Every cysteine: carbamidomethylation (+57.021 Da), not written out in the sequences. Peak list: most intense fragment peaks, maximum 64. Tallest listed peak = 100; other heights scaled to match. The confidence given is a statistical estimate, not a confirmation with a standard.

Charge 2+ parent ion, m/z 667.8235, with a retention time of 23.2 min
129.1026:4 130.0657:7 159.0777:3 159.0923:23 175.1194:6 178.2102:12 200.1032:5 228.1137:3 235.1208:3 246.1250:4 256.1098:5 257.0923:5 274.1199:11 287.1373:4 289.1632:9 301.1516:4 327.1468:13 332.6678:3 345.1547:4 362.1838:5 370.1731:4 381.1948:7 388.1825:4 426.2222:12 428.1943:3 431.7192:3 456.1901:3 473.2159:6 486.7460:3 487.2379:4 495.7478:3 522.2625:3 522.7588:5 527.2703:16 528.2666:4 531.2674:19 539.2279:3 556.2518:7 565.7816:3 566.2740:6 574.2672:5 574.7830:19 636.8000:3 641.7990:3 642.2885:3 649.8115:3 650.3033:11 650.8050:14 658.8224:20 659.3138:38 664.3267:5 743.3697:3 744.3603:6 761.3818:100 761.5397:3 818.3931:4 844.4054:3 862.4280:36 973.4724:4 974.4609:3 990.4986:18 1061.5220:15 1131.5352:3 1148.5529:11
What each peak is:
y1: 175.1194
y2: 289.1632
y3: 426.2222
y4: 527.2703
y5: 664.3267
y5(2+): 332.6678
y6: 761.3818
y6(2+): 381.1948
y7: 862.4280
y7(2+): 431.7192
y8: 990.4986
y8(2+): 495.7478
y9: 1061.5220
y9(2+): 531.2674
y10: 1148.5529
y10(2+): 574.7830
b2: 274.1199
b3: 345.1547
b4: 473.2159
b5: 574.2672
y6-H2O: 743.3697
y6-NH3: 744.3603
y8-H2O(2+): 486.7460
y8-NH3(2+): 487.2379
y9-H2O(2+): 522.2625
y9-NH3(2+): 522.7588
y10-NH3: 1131.5352
y10-H2O(2+): 565.7816
y10-NH3(2+): 566.2740
b2-H2O: 256.1098
b3-H2O: 327.1468
b4-NH3: 456.1901
b5-H2O: 556.2518
a2: 246.1250
precursor-H2O(2+): 658.8224
precursor-NH3(2+): 659.3138
internal SA: 159.0777
internal AQ: 200.1032
internal PH: 235.1208
internal SAQ: 287.1373
internal AQT: 301.1516
internal SAQT: 388.1825
imm. W: 159.0923
ID: WSAQTPHTHNR, probability 99%
Chemical formula: C57H83N21O17 | Explained intensity: 82% | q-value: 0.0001

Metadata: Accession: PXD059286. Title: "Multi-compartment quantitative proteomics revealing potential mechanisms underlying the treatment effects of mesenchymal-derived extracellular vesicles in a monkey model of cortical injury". Biological source: Macaca mulatta. Recorded for this sample: material: depleted plasma; health: cortical injury of primary motor cortex; time: 14 days after injury (before second infusion). For digestion, trypsin was used. Instrument = Orbitrap Fusion Lumos; fragmentation = HCD.